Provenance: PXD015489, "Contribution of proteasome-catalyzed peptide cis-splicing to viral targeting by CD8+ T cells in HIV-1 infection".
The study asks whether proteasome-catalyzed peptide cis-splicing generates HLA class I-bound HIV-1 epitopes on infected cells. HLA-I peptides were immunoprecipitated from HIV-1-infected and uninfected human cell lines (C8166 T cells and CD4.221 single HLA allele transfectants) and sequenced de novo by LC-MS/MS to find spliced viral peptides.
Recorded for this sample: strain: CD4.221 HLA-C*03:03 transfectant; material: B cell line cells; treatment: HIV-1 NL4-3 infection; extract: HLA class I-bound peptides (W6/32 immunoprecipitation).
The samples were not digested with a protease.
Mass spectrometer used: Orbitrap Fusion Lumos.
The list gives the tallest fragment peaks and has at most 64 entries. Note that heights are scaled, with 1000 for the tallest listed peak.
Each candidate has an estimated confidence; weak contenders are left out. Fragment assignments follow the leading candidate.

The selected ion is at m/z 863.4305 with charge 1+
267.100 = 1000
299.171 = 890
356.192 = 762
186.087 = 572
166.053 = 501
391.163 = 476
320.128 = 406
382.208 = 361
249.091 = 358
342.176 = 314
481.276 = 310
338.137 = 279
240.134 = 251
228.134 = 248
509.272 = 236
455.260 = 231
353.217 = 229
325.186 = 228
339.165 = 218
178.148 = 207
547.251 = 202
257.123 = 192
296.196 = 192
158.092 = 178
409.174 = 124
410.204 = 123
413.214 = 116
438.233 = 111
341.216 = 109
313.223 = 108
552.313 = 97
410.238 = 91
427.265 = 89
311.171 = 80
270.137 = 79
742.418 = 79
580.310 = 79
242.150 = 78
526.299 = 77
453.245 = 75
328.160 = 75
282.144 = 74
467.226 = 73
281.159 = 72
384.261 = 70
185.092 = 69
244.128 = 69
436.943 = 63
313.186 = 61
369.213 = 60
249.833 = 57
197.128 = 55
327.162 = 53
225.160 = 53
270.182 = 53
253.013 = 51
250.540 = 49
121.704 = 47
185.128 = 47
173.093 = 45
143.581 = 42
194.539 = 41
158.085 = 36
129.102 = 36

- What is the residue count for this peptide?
  9 residues in total.

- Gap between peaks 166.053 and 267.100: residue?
  A difference of 101.047 is observed; it matches threonine (T), residue mass 101.048.

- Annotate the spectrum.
  * 166.05 = y1
* 267.10 = y2
* 338.14 = y3
* 409.17 = y4
* 186.09 = b2
* 299.17 = b3
* 356.19 = b4
* 455.26 = b5
* 526.30 = b6
* 249.09 = y2-H2O
* 320.13 = y3-H2O
* 391.16 = y4-H2O
* 547.25 = y6-H2O
* 339.17 = b4-NH3
* 438.23 = b5-NH3
* 509.27 = b6-NH3
* 580.31 = b7-NH3
* 158.09 = a2
* 427.27 = a5
* 173.09 = int(AT)
* 185.13 = int(AI)
* 228.13 = int(GVA)
* 242.15 = int(AIG)
* 244.13 = int(AAT)
* 270.18 = int(IGV)
* 341.22 = int(AIGV)

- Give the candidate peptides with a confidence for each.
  {"NAIGVAATM[+15.9949]": "99%"}